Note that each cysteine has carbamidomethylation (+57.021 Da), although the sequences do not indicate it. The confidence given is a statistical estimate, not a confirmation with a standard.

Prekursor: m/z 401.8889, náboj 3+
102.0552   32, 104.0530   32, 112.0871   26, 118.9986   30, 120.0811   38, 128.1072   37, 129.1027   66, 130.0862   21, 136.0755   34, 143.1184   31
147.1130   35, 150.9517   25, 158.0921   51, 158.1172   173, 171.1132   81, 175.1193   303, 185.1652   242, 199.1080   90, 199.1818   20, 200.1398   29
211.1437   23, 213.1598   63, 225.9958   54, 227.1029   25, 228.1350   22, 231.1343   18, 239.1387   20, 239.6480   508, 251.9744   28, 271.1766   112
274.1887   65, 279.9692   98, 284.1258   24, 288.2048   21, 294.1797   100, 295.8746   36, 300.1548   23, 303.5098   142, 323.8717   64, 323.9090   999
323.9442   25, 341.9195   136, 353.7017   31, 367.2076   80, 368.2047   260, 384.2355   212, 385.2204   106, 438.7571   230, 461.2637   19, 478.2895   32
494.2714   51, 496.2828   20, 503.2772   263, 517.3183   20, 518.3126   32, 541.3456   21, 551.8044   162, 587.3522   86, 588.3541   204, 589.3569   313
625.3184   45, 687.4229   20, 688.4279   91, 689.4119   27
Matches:
1) TPEGLLDFRR 0.99
Formula: C53H86N16O16
Neutral mass: 1202.645 Da
Order not shown by the fragments: G4-L5, L6-D7, F8-R9
Interpreted peaks: y1 at 175.1193 | y3 at 478.2895 | y3++ at 239.6480 | y5++ at 353.7017 | y7++ at 438.7571 | y8++ at 503.2772 | y9++ at 551.8044 | y9+++ at 368.2047 | b2 at 199.1080 | y1-NH3 at 158.0921 | y3-NH3 at 461.2637 | y3-NH3++ at 231.1343 | y8-H2O++ at 494.2714 | a2 at 171.1132 | a3 at 300.1548 | PEG internal at 284.1258 | PEGLLD internal at 625.3184 | E immonium at 102.0552 | R-NH3 immonium at 112.0871 | F immonium at 120.0811

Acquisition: Origin (species): Cohnella sp. Sample conditions: strain: 56 VKM B-36720; genome: JAZDQE000000000; material: culture supernatant (secretome); extract: in-gel tryptic digest. Digestion was done with trypsin. Acquired on Q Exactive HF with HCD.